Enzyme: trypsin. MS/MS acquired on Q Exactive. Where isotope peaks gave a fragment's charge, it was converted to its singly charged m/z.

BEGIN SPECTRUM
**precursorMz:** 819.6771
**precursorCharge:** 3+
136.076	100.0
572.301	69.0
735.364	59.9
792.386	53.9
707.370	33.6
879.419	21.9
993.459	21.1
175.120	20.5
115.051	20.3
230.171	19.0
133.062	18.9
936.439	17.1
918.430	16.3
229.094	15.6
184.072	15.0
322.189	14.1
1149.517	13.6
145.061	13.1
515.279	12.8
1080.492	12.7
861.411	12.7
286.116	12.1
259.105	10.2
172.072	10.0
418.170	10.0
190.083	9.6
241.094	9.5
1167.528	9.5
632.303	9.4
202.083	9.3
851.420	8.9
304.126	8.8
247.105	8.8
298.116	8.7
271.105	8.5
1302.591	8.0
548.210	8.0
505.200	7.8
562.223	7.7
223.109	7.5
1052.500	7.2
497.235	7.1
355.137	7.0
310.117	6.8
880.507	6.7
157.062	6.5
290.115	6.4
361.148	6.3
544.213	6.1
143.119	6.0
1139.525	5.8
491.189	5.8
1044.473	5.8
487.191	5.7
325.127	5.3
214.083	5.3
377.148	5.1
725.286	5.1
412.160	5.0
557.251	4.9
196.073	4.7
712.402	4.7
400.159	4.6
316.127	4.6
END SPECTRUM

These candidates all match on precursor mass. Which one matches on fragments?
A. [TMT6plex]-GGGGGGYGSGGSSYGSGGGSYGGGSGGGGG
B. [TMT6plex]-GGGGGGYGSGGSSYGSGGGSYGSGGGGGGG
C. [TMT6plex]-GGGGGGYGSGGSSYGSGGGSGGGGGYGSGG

B, namely [TMT6plex]-GGGGGGYGSGGSSYGSGGGSYGSGGGGGGG.

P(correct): 99%
Marked peaks:
ion	m/z
y2	133.062
y3	190.083
y4	247.105
y5	304.126
y6	361.148
y7	418.170
y8	505.200
y9	562.223
y10	725.286
b5	515.279
b6	572.301
b7	735.364
b8	792.386
b9	879.419
b10	936.439
b11	993.459
b12	1080.492
b13	1167.528
y2-H2O	115.051
y3-H2O	172.072
y4-H2O	229.094
y8-H2O	487.191
y9-H2O	544.213
b9-H2O	861.411
b10-H2O	918.430
b13-H2O	1149.517
a7	707.370
a9	851.420
a12	1052.500
a13	1139.525
internal GS	145.061
internal GSG-H2O	184.072
internal GSG	202.083
internal GSGG	259.105
imm. Y	136.076
tag ion	230.171